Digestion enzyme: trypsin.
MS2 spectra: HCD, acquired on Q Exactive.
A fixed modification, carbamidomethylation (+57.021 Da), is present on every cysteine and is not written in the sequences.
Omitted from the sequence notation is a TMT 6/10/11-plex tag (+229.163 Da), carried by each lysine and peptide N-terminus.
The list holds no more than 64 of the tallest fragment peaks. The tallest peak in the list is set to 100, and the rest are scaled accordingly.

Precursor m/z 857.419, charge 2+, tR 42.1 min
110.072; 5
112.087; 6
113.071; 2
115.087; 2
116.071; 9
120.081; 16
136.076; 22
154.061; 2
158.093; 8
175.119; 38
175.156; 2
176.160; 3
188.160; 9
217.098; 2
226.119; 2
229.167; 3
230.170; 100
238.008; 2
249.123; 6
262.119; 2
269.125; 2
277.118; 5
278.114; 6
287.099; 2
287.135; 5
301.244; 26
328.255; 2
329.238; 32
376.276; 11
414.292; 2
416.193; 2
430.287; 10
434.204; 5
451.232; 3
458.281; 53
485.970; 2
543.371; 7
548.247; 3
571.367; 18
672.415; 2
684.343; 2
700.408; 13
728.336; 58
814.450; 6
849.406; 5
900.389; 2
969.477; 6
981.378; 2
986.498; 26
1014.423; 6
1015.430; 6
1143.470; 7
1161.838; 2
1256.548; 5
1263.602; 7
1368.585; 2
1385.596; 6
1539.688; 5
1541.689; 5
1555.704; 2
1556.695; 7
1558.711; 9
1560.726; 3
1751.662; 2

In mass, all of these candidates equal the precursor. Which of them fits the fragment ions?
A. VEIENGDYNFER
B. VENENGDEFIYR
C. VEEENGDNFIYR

Answer: A (VEIENGDYNFER). Count the b and y ions that match: 15 for A, 6 for B and 6 for C.

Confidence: 99%
Ion assignments:
  175.119 y1+
  451.232 y3+
  728.336 y5+
  900.389 y7+
  1014.423 y8+
  1143.470 y9+
  1256.548 y10+
  1385.596 y11+
  329.238 b1+
  458.281 b2+
  571.367 b3+
  700.408 b4+
  814.450 b5+
  986.498 b7+
  1263.602 b9+
  158.093 y1-NH3+
  287.135 y2-NH3+
  434.204 y3-NH3+
  548.247 y4-NH3+
  969.477 b7-NH3+
  301.244 a1+
  430.287 a2+
  543.371 a3+
  672.415 a4+
  249.123 int. FE-CO
  262.119 int. NF
  277.118 int. FE
  278.114 int. YN
  287.099 int. NGD
  112.087 imm R-NH3
  120.081 imm F
  136.076 imm Y
  230.170 intact tag
  1015.430 y8+ 13C